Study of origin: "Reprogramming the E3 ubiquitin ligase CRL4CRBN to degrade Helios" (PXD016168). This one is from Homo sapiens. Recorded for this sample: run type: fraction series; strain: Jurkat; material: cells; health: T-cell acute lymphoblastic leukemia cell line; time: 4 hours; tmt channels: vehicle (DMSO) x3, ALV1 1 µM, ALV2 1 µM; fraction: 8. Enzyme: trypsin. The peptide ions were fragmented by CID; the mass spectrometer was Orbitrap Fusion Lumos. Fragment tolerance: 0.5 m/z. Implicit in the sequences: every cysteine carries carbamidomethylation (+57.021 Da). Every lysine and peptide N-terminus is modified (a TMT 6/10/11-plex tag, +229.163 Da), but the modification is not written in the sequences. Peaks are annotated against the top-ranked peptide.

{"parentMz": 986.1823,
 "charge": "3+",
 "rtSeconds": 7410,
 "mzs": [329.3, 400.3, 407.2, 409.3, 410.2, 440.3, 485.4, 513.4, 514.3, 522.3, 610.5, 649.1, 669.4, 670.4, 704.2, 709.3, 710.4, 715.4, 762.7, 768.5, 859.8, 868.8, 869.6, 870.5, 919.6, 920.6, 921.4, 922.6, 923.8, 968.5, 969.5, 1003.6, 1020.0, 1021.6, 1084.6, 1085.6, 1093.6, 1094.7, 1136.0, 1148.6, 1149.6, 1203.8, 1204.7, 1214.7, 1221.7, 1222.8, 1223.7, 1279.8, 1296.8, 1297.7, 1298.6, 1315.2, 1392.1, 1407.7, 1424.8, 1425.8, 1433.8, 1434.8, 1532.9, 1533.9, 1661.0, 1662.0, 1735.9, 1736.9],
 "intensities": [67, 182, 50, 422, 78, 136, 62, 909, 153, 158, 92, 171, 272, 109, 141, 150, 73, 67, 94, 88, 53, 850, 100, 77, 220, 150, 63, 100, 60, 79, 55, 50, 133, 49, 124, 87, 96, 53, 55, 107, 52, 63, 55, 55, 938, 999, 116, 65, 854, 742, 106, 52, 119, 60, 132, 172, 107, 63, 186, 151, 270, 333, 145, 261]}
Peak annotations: {"409.3": "y3+ +PHR", "522.3": "y4+ +L", "669.4": "y5+ +F", "768.5": "y6+ +V", "1084.6": "y9+ +SQT", "1296.8": "y11+ +PD", "649.1": "y11++", "1424.8": "y12+ +Q", "762.7": "y13++ +V", "1735.9": "y15+ +PD", "868.8": "y15++", "1222.8": "y22++", "329.3": "b1+ +V", "400.3": "b2+ +A", "513.4": "b3+ +L", "610.5": "b4+ +P", "919.6": "b7+ +PPD", "1093.6": "b9+ +SS", "1221.7": "b10+ +Q", "1433.8": "b12+ +PD", "1532.9": "b13+ +V", "1661.0": "b14+ +Q", "1392.1": "b24++", "1407.7": "y12-NH3+", "1203.8": "b10-H2O+", "485.4": "a3+", "410.2": "y3+ iso1", "514.3": "b3+ iso1", "670.4": "y5+ iso1", "920.6": "b7+ iso1", "1085.6": "y9+ iso1", "1094.7": "b9+ iso1", "1297.7": "y11+ iso1", "1434.8": "b12+ iso1", "1533.9": "b13+ iso1", "1662.0": "b14+ iso1"}
Top candidate: VALPPPDSSQPDVQPDSQTVFLPHR
Estimated probability: 99%
Theoretical neutral mass: 2955.5293 Da | Mass error: -1.4 ppm | Share of listed intensity explained: 79% | Cleavages seen: 16 of 24 | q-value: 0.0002 | Source protein: RAB6A-GEF complex partner protein 2 (RGP1, Q92546) | Species: Homo sapiens | Measured neutral mass: 2955.525 Da | Order not fixed by the main ion series: P5-D7, P11-D12, P15-D16, S17-T19, P23-H24